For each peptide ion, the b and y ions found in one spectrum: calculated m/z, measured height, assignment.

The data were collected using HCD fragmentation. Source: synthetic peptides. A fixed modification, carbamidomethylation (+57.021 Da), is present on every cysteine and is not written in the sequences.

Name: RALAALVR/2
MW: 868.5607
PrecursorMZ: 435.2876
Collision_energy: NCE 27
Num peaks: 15
175.119 100 y1+
228.146 3 b2+
242.156 1 b5++
274.187 2 y2+
298.698 4 b6++
348.232 3 b7++
387.271 2 y3+
412.267 4 b4+
458.309 6 y4+
483.304 24 b5+
529.346 12 y5+
596.388 71 b6+
642.430 21 y6+
695.456 66 b7+
713.467 44 y7+

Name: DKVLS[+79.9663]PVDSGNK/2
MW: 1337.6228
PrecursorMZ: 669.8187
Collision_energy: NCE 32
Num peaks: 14
147.113 23 y1+
244.129 74 b2+
261.156 11 y2+
318.177 9 y3+
343.198 65 b3+
405.209 54 y4+
456.282 23 b4+
520.236 36 y5+
619.305 7 y6+
716.357 100 y7+
883.356 23 y8+
934.428 6 b8+
996.440 25 y9+
1095.508 23 y10+

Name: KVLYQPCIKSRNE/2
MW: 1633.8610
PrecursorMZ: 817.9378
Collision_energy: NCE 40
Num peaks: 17
148.060 2 y1+
228.171 7 b2+
262.103 2 y2+
341.255 12 b3+
418.204 5 y3+
453.727 2 y7++
502.253 8 y8++
504.318 4 b4+
505.237 13 y4+
632.377 3 b5+
633.331 15 y5+
746.416 8 y6+
906.446 8 y7+
1003.499 100 y8+
1131.557 17 y9+
1294.621 17 y10+
1407.705 8 y11+

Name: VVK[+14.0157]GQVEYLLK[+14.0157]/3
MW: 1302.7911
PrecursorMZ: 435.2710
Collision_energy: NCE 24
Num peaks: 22
161.128 11 y1+
194.152 1 y3++
199.144 7 b2+
263.671 13 b5++
274.213 18 y2+
275.684 7 y4++
313.205 5 b6++
377.727 8 b7++
387.297 24 y3+
389.739 3 y6++
398.276 1 b4+
459.258 1 b8++
526.335 63 b5+
550.360 90 y4+
553.334 70 y9++
602.869 100 y10++
625.403 32 b6+
679.403 49 y5+
754.446 14 b7+
778.471 7 y6+
917.509 3 b8+
963.551 3 y8+

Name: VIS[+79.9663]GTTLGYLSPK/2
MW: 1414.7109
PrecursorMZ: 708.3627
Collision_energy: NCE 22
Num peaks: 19
147.113 14 y1+
213.160 51 b2+
244.166 48 y2+
331.198 59 y3+
380.158 19 b3+
444.282 14 y4+
538.227 12 b5+
607.345 10 y5+
639.275 9 b6+
664.366 87 y6+
752.359 7 b7+
777.451 35 y7+
878.498 47 y8+
972.444 6 b9+
979.546 12 y9+
1036.567 28 y10+
1085.528 11 b10+
1172.560 13 b11+
1203.566 100 y11+

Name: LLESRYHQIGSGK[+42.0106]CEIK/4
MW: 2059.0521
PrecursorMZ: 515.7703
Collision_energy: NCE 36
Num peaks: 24
147.113 71 y1+
227.175 30 b2+
260.197 52 y2+
275.139 4 y4++
356.218 5 b3+
360.191 6 y5++
389.239 5 y3+
450.240 18 b7++
514.270 80 b8++
549.270 100 y4+
570.812 25 b9++
599.322 30 b10++
642.838 5 b11++
671.349 23 b12++
719.376 15 y5+
756.402 5 b13++
762.414 11 b6+
776.397 25 y6+
863.429 12 y7+
899.473 48 b7+
920.451 41 y8+
1027.532 22 b8+
1033.535 13 y9+
1140.616 6 b9+

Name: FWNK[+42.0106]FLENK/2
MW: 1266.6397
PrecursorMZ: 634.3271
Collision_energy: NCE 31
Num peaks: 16
147.113 9 y1+
261.156 30 y2+
334.155 42 b2+
390.198 16 y3+
439.732 2 b6++
448.198 7 b3+
467.753 2 y7++
503.282 22 y4+
560.793 10 y8++
618.303 12 b4+
650.351 35 y5+
765.372 4 b5+
820.456 27 y6+
878.456 8 b6+
934.499 100 y7+
1120.579 12 y8+

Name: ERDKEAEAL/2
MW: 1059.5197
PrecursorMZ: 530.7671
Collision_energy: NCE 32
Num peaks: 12
132.102 62 y1+
203.139 73 y2+
286.151 10 b2+
365.180 34 b6++
401.178 13 b3+
429.701 58 b7++
465.220 100 b8++
529.273 31 b4+
658.315 44 b5+
729.353 72 b6+
858.395 89 b7+
929.432 25 b8+

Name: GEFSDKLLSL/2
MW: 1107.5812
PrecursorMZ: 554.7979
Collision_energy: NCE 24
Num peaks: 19
132.102 28 y1+
187.071 40 b2+
219.134 100 y2+
332.218 6 y3+
334.140 13 b3+
421.172 5 b4+
445.302 1 y4+
445.735 3 b8++
461.766 45 y8++
489.251 8 b9++
536.199 2 b5+
573.397 4 y5+
664.294 3 b6+
688.424 11 y6+
775.456 30 y7+
777.378 12 b7+
890.462 45 b8+
922.524 28 y8+
977.494 16 b9+

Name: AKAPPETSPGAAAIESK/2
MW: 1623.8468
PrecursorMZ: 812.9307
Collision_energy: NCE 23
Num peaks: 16
200.139 5 b2+
234.145 5 y2+
271.176 5 b3+
363.187 2 y3+
629.320 2 y13++
677.846 100 y14++
695.372 2 b7+
713.365 28 y15++
782.404 2 b8+
843.457 4 y9+
930.489 2 y10+
1031.537 2 y11+
1257.632 4 y13+
1354.685 9 y14+
1391.717 2 b15+
1425.722 2 y15+